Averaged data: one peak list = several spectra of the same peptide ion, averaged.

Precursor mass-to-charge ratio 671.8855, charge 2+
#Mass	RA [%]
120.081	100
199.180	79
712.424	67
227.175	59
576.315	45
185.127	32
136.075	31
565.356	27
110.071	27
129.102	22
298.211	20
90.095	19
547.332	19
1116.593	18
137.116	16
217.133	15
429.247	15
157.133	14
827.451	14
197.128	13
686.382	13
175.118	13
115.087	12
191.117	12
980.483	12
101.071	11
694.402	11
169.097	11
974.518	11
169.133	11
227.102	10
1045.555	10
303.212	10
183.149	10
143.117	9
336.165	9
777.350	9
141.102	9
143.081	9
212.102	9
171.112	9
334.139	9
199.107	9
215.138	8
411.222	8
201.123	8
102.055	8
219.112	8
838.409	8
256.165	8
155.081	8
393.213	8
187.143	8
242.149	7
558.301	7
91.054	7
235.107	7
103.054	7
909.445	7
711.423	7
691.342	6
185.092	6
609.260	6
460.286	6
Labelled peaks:
m/z 120.081: imm. F
m/z 199.180: a2+
m/z 712.424: y5+
m/z 227.175: b2+
m/z 565.356: y4+
m/z 298.211: b3+
m/z 1116.593: y9+
m/z 137.116: y1-H2O+
m/z 827.451: y6+
m/z 974.518: y7+
m/z 1045.555: y8+
m/z 334.139: internal AFD
m/z 256.165: internal LAA
m/z 558.301: internal FPFR[Label:13C(6)15N(4)]
Interpretation: LLAAFDFPFR[Label:13C(6)15N(4)]K[Label:13C(6)15N(2)]
Certainty: 99%
Also possible: none close
Molecular formula: C54[13C]12H97N9[15N]6O14
Bonds covered: 6 of 10

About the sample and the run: organism=Escherichia coli. Tandem mass spectra were obtained by HCD.